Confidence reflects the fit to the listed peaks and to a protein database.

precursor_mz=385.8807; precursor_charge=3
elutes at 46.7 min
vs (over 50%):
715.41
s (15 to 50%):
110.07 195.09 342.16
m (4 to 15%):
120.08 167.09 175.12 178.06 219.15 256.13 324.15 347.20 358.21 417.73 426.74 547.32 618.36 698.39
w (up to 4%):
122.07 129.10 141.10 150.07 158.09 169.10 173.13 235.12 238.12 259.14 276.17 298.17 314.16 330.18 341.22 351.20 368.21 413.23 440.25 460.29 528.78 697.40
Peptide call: VFGHPASIATR (99%)
Mods: none; Theoretical neutral mass: 1154.6196 Da; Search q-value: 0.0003
Peak assignments: 175.12 is y1 +R | 276.17 is y2 +T | 347.20 is y3 +A | 460.29 is y4 +I | 547.32 is y5 +S | 618.36 is y6 +A | 715.41 is y7 +P | 358.21 is y7²⁺ | 426.74 is y8²⁺ +H | 528.78 is y10²⁺ +FG | 158.09 is y1-NH3 | 259.14 is y2-NH3 | 330.18 is y3-NH3 | 697.40 is y7-H2O | 698.39 is y7-NH3 | 417.73 is y8-H2O²⁺ | 219.15 is a2 | 141.10 is PA-CO internal | 167.09 is GH-CO internal | 169.10 is PA internal | 195.09 is GH internal | 235.12 is HP internal | 238.12 is PAS-H2O internal | 256.13 is PAS internal | 342.16 is FGH internal | 440.25 is PASIA internal | 110.07 is immonium H | 120.08 is immonium F

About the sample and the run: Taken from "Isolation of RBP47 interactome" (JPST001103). Sample source (organism): Arabidopsis thaliana. Sample details: material: leaf; extract: anti-GFP immunoprecipitate, on-bead tryptic digest. The proteins were cleaved with trypsin. MS instrument: LTQ Orbitrap.